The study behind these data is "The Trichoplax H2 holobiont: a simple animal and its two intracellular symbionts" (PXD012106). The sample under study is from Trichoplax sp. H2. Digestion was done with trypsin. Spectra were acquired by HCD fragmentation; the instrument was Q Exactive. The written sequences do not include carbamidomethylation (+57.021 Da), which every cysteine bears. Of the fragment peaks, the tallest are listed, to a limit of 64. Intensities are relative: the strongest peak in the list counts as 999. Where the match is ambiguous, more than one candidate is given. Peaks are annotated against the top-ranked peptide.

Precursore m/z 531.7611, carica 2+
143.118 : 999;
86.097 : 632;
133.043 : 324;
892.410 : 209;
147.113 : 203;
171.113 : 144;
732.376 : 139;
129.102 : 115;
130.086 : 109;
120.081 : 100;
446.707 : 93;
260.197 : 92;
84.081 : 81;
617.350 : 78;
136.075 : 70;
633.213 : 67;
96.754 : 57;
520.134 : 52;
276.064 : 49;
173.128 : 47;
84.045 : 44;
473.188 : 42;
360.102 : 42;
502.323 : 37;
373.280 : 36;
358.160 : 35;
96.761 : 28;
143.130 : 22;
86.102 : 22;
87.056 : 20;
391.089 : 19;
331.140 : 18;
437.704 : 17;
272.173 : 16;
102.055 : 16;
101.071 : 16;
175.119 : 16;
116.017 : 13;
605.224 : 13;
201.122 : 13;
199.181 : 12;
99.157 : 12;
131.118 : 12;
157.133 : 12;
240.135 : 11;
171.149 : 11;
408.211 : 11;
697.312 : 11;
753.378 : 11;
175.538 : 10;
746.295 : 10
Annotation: {"y1 +K": 147.113, "y2 +I": 260.197, "y3 +L": 373.280, "y4 +E": 502.323, "y5 +D": 617.350, "y6 +D": 732.376, "y7 +C": 892.410, "y7²⁺": 446.707, "b2 +GL": 171.113, "b3 +C": 331.140, "y1-H2O": 129.102, "y1-NH3": 130.086, "y7-H2O²⁺": 437.704, "a2": 143.118, "internal-CD": 276.064, "internal-DEL": 358.160, "internal-DDE": 360.102, "internal-CDD": 391.089, "internal-DDEL": 473.188, "internal-CDDE": 520.134, "E-H2O immonium": 84.045, "K-NH3 immonium": 84.081, "L/I immonium": 86.097, "E immonium": 102.055, "C(cam) immonium": 133.043}
Potential peptides:
* GLCDDELIK, very strong
Mods: only the fixed ones
Elemental formula: C44H75N11O17S
Calculated mass: 1061.5063 Da
Precursor mass error: +1.3 ppm
Matched intensity: 85%
Bond coverage: 7 of 8
Source protein: Clathrin heavy chain (TRIADDRAFT_51044, B3SAN9)
Residues: 926-934
Neutral mass: 1061.508 Da
Residues the ladder does not order: G1-L2